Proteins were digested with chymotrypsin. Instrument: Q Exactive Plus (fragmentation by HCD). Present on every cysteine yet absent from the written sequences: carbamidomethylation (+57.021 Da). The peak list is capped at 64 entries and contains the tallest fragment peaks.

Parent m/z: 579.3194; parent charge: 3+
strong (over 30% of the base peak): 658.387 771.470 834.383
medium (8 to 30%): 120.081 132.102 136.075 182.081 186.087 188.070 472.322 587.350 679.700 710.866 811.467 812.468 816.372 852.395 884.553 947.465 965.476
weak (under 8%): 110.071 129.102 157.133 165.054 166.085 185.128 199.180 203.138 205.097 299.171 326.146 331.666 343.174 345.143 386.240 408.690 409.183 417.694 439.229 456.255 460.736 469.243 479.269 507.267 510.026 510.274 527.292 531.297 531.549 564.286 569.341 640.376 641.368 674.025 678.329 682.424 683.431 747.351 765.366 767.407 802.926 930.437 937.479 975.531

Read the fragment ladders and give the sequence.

The precursor ion at m/z 579.3194 carries charge 3+, so its neutral mass is 1734.936 Da.

Series: y; read from: C-terminus; start: water plus a proton (19.018):
y1 132.102: +113.084 = L/I
y2 203.138: +71.036 = A
y4 472.322: +269.184 = a gap that could be L/I + R
y5 587.350: +115.028 = D
y6 658.387: +71.037 = A
y7 771.470: +113.083 = L/I
y8 884.553: +113.083 = L/I
Last y ion to MH+: 851.39 = an open gap

b ladder from the N-terminus, baseline proton = 1.007:
b2 186.087: +185.080 = a gap that could be A + N, or G + Q
b3 299.171: +113.084 = L/I
b5 507.267: +208.096 = a gap that could be A + H
b6 564.286: +57.019 = G
b7 678.329: +114.043 = N
b8 765.366: +87.037 = S
b9 852.395: +87.029 = S
b10 965.476: +113.081 = L/I

Putting the steps together: {185.080}L{208.096}GNSSLLAD{269.184}AL. This is not a full sequence. L is written for L/I.

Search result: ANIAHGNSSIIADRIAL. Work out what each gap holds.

The gap of 185.080 is AN, calculated 185.080.
The gap of 208.096 is AH, calculated 208.096.
The gap of 269.184 is RI, calculated 269.185.
The peptide's calculated mass is 1734.938 Da.

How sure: secure
Interpreted peaks: 110.071 [immonium H] | 132.102 [y1] | 185.128 [y2-H2O] | 186.087 [b2] | 203.138 [y2] | 299.171 [b3] | 343.174 [int. ADR] | 386.240 [y7²⁺] | 417.694 [b9-H2O²⁺] | 456.255 [int. IADR] | 472.322 [y4] | 479.269 [a5] | 507.267 [b5] | 564.286 [b6] | 569.341 [y5-H2O] | 587.350 [y5] | 640.376 [y6-H2O] | 658.387 [y6] | 678.329 [b7] | 710.866 [b14²⁺] | 747.351 [b8-H2O] | 765.366 [b8] | 767.407 [b15²⁺] | 771.470 [y7] | 802.926 [b16²⁺] | 834.383 [b9-H2O] | 852.395 [b9] | 884.553 [y8] | 937.479 [a10] | 947.465 [b10-H2O] | 965.476 [b10]